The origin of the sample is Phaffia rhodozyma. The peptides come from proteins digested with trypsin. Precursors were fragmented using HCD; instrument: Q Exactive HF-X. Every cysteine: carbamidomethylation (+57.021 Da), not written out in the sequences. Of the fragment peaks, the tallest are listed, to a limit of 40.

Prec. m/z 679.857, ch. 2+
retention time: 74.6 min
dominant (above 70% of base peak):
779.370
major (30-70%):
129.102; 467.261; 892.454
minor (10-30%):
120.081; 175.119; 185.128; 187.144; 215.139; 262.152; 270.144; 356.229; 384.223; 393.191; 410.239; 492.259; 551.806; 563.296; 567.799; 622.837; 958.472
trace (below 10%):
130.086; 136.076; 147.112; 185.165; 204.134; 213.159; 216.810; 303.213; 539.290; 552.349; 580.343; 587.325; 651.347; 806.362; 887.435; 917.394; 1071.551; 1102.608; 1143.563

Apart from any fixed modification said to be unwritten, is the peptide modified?
Yes. To be listed: cyclisation to pyroglutamate on the N-terminus and a diglycine remnant of ubiquitin on K3.

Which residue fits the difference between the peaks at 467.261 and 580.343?
A gap of 113.082 fits leucine or isoleucine (L/I), residue mass 113.084.

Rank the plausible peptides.
(pyro)-QIK(gg)LTDAVMSR
Match probability: 99%
Not ruled out: none close

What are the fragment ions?
y1 = 175.119; internal LT-CO = 187.144; internal LT = 215.139; y2 = 262.152; internal IK(gg) = 356.229; y3 = 393.191; b3 = 467.261; y4 = 492.259; a4 = 552.349; y5 = 563.296; y9²⁺ = 567.799; b4 = 580.343; y7 = 779.370; y8 = 892.454

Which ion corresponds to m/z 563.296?
m/z 563.296: y5, the last 5 residues (AVMSR), charge 1+.

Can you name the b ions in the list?
b3 and b4.

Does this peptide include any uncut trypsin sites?
There are none.

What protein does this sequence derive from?
Vacuolar transporter chaperone complex subunit 4 (A0A0F7SEC0), residues 611 to 621.